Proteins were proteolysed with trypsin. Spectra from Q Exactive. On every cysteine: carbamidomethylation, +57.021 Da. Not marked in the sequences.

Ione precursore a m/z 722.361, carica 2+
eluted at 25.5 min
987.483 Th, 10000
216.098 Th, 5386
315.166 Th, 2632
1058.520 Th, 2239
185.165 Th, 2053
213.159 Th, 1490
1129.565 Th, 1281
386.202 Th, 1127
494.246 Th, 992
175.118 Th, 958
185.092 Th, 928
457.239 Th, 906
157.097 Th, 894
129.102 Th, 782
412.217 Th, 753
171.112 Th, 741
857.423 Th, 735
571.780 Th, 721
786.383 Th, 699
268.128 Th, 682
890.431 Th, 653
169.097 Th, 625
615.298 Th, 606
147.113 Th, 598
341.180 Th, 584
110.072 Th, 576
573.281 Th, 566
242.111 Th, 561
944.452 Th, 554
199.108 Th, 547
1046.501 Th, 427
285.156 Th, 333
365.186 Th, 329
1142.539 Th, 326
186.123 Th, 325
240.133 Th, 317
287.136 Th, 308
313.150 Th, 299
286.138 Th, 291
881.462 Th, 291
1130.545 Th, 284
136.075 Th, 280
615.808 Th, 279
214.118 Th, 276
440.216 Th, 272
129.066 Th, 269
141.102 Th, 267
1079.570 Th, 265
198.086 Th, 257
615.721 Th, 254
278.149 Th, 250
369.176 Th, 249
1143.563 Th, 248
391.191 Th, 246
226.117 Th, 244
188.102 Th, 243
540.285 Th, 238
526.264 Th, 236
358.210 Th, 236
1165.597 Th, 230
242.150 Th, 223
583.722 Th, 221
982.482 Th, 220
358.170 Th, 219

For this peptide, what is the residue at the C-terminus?
Arginine (R).

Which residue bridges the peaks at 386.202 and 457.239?
The step is 71.037; alanine (A) has residue mass 71.037 and matches it.

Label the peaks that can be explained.
y10 (987.483) | b2 (216.098) | b3 (315.166) | y11 (1058.520) | y12 (1129.565) | b4 (386.202) | y10(2+) (494.246) | y1 (175.118) | b5 (457.239) | VA internal (171.112) | y9 (890.431) | AP internal (169.097) | NVA internal (285.156) | NV-28 internal (186.123) | AAP internal (240.133) | y2-17 (287.136) | PGGT internal (313.150) | NV internal (214.118) | b5-17 (440.216) | AP-28 internal (141.102) | b2-18 (198.086) | b4-17 (369.176) | y3 (391.191) | APG internal (226.117) | a2 (188.102) | PGGTNV internal (526.264) | a4 (358.210) | VAA internal (242.150)

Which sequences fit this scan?
TNVAAPGGTNVASER
Posterior probability: 99%
Alternatives: -